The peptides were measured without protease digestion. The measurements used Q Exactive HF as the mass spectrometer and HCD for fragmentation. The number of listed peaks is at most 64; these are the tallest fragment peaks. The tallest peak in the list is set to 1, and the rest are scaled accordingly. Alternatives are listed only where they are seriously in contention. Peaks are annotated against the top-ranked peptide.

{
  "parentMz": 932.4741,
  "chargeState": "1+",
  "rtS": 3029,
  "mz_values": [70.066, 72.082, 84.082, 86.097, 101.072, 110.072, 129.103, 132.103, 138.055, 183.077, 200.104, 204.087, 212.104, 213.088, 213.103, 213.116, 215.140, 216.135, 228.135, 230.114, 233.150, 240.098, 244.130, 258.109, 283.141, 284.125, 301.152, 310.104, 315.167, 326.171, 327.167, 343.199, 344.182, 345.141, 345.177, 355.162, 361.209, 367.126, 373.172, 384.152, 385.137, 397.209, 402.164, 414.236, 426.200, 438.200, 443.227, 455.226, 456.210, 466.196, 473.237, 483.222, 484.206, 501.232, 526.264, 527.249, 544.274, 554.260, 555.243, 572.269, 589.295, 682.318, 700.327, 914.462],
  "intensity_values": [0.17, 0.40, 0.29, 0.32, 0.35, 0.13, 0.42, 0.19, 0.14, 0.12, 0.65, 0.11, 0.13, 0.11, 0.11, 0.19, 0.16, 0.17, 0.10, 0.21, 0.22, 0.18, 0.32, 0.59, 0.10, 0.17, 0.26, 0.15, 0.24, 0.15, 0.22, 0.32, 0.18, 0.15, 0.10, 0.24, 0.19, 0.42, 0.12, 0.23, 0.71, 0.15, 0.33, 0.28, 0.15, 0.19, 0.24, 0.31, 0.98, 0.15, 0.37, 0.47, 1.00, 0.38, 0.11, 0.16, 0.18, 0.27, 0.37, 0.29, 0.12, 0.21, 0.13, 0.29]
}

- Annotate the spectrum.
  132.103	y1
233.150	y2
361.209	y3
258.109	b2
345.141	b3
402.164	b4
501.232	b5
572.269	b6
700.327	b7
215.140	y2-H2O
343.199	y3-H2O
414.236	y4-H2O
384.152	b4-H2O
385.137	b4-NH3
483.222	b5-H2O
484.206	b5-NH3
554.260	b6-H2O
555.243	b6-NH3
682.318	b7-H2O
101.072	a1
230.114	a2
473.237	a5
544.274	a6
914.462	prec-H2O
200.104	internal-AQ
228.135	internal-GVA
244.130	internal-SGV
283.141	internal-AQT-H2O
301.152	internal-AQT
315.167	internal-SGVA
373.172	internal-ESGV
72.082	immonium V
86.097	immonium L/I

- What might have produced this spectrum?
  1. QESGVAQTL	99%

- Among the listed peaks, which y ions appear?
  y1, y2 and y3.

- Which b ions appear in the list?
  b2, b3, b4, b5, b6 and b7.

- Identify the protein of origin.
  Rho GTPase-activating protein 18 (ARHGAP18, Q8N392), residues 611 to 619.